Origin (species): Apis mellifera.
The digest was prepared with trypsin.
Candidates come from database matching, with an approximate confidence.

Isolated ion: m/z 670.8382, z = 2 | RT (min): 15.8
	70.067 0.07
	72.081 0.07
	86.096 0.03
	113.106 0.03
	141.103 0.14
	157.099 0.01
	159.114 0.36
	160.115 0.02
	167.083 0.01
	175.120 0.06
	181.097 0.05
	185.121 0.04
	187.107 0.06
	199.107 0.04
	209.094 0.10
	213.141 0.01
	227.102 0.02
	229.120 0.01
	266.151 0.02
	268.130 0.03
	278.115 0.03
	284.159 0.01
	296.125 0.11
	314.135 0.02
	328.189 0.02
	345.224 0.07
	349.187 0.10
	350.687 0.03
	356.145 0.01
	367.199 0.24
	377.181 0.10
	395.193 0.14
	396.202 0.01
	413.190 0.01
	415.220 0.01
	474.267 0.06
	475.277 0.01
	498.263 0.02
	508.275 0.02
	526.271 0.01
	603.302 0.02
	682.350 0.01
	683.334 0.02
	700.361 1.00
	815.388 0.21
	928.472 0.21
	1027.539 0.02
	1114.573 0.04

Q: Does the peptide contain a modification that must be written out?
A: None.

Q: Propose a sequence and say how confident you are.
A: EPSVLDPEEGIR
Confidence: confident, 99%

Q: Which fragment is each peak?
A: {"Imm-V": 72.081, "Imm-L/I": 86.096, "int(SV-CO)": 159.114, "int(SV-CO) isotope": 160.115, "y1": 175.120, "int(SV)": 187.107, "a2": 199.107, "b2-H2O": 209.094, "b2": 227.102, "int(LD)": 229.120, "int(PSV-H2O)": 266.151, "int(PSV)": 284.159, "b3-H2O": 296.125, "b3": 314.135, "int(VLD)": 328.189, "y3": 345.224, "y6++": 350.687, "int(PEE)": 356.145, "b4-H2O": 395.193, "b4-H2O isotope": 396.202, "int(SVLD)": 415.220, "y4": 474.267, "y4 isotope": 475.277, "b5-H2O": 508.275, "y6-H2O": 682.350, "y6-NH3": 683.334, "y6": 700.361, "y7": 815.388, "y8": 928.472, "y9": 1027.539, "y10": 1114.573}